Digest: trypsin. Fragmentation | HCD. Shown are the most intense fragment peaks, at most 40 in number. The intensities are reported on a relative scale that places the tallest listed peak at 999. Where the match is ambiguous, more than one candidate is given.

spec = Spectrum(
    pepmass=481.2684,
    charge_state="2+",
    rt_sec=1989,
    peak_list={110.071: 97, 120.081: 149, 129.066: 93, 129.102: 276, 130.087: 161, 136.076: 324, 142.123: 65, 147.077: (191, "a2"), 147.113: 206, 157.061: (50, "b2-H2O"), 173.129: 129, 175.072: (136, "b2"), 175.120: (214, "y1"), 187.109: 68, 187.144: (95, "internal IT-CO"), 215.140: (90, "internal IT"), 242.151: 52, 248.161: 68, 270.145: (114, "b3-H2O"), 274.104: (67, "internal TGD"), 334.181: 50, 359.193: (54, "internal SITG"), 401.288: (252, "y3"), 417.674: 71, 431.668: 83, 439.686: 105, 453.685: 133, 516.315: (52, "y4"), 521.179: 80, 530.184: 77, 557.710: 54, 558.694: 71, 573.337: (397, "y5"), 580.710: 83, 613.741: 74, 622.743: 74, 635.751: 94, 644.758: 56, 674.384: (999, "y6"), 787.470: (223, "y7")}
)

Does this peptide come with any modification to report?
No, none to report.

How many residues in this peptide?
A total of 9 residues.

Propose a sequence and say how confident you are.
SSITGDLIR (almost certain)

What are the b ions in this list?
b2.

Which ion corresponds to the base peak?
For m/z 674.384, the assignment is y6: the last 6 residues (TGDLIR), charge 1+.

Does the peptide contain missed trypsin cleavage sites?
Count: 0.

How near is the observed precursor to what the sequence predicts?
Against the calculated m/z of 481.2693, the error is -1.8 ppm.